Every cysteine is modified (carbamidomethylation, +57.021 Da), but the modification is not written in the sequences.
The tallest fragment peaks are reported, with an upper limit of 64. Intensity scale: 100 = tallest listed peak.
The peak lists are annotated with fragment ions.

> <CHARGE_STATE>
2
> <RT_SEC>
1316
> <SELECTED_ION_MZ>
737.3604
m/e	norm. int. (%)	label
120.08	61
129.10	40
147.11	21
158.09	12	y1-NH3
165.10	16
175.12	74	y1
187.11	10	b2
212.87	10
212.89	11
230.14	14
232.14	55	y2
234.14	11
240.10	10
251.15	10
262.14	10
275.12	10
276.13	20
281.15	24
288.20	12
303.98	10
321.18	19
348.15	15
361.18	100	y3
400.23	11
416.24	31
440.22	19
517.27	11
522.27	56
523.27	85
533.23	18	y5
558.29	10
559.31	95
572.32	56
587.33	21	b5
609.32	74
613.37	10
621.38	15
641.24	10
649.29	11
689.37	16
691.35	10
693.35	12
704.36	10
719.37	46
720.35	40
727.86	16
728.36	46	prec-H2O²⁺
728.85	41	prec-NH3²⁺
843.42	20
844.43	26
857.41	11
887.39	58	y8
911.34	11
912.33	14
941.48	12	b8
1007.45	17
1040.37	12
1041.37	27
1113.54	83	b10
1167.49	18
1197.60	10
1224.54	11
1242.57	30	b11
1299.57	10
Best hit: VSLMRPQEGDEGR (99%)
Mods: none
Molecular formula: C59H100N20O22S
Calculated mass: 1472.7042 Da
Measured neutral mass: 1472.706 Da
Stretches of unproven order: V1-S2, L3-R5, P6-E8, G9-D10

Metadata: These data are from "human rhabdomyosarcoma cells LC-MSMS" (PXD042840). Biological source: Homo sapiens. Experimental condition: strain: RD cell line; EV-A71 strain H; material: cells; medium: DMEM with 2% FBS; treatment: EV-A71 infection + Pien Tze Huang; dose: 20 µg/mL Pien Tze Huang; MOI 0.01; time: 24 h. Protease for the digest: trypsin. Acquired on Q Exactive HF with HCD.